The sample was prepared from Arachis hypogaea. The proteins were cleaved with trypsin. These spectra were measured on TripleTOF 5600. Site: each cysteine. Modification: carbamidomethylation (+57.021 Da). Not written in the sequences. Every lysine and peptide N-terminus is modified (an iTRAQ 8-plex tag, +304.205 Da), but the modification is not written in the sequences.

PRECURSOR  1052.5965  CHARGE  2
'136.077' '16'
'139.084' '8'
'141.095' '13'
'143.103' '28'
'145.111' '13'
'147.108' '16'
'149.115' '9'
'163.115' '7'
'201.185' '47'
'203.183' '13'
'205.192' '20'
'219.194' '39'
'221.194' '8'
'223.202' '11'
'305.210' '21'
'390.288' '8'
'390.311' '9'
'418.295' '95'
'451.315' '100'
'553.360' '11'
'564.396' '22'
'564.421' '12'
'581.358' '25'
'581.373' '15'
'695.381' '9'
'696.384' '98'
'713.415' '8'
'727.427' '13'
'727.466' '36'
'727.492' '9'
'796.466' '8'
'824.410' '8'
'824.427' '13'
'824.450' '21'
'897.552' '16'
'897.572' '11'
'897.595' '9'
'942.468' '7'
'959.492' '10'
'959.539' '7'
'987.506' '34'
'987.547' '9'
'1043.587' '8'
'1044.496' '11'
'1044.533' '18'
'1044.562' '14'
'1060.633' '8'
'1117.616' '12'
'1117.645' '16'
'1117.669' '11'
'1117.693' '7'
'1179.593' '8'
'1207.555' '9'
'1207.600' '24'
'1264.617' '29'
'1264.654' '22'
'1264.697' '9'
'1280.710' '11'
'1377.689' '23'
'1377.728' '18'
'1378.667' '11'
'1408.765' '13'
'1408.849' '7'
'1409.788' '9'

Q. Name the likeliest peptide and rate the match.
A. LYDQYGYGIYIK [0.99]

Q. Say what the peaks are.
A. 136.077 [imm(Y)], 305.210 [cleaved tag], 418.295 [b(1)], 451.315 [y(1)], 553.360 [a(2)], 564.396 [y(2)], 581.358 [b(2)], 696.384 [b(3)], 727.466 [y(3)], 824.450 [b(4)], 897.572 [y(5)], 987.506 [b(5)], 1043.587 [prec-H2O^2], 1044.533 [b(6)], 1060.633 [y(6)], 1117.645 [y(7)], 1179.593 [a(7)], 1207.600 [b(7)], 1264.617 [b(8)], 1280.710 [y(8)], 1377.689 [b(9)], 1408.765 [y(9)]

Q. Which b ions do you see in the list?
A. b1, b2, b3, b4, b5, b6, b7, b8 and b9.

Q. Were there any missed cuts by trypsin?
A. It has none.